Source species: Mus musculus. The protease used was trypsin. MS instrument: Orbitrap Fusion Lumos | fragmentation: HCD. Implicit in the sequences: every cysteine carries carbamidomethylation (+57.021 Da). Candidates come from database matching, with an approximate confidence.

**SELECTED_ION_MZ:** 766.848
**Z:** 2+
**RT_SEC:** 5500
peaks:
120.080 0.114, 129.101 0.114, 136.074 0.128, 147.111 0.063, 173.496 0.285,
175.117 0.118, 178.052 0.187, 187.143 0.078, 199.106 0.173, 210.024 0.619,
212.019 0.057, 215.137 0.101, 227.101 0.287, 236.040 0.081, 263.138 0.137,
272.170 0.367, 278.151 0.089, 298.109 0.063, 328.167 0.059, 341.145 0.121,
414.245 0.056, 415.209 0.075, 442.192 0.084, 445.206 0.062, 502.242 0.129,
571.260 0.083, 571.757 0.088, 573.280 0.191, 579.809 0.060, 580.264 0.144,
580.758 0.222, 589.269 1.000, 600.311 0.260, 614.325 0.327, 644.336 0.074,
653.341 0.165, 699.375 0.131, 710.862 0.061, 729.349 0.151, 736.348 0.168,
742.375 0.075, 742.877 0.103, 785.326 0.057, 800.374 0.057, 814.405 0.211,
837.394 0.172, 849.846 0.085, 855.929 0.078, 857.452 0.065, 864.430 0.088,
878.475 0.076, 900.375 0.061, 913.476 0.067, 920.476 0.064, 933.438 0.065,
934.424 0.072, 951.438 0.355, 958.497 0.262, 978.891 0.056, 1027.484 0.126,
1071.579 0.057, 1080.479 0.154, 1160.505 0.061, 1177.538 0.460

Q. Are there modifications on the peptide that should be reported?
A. Yes, specifically cyclisation to pyroglutamate on the N-terminus.

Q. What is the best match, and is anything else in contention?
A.
* (pyro)-QMIPENTYASHMK (prob. 99%)

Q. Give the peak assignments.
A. 129.101 = y(1)-H2O, 136.074 = imm. Y, 147.111 = y(1), 278.151 = y(2), 328.167 = a(3), 341.145 = internal PEN, 415.209 = y(3), 442.192 = internal PENT, 502.242 = y(4), 573.280 = y(5), 580.264 = y(10)-H2O++, 580.758 = y(10)-NH3++, 589.269 = y(10)++, 736.348 = y(6), 837.394 = y(7), 933.438 = y(8)-H2O, 934.424 = y(8)-NH3, 951.438 = y(8), 1080.479 = y(9), 1160.505 = y(10)-NH3, 1177.538 = y(10)
Likely co-fragmented peptide: KHPDADSLYVEEVDVGEAAPR, charge 3, m/z 766.37; its peaks: 175.117 = y(1), 272.170 = y(2), 414.245 = y(4), 600.311 = y(6), 699.375 = y(7), 814.405 = y(8), 913.476 = y(9), 1027.484 = b(9)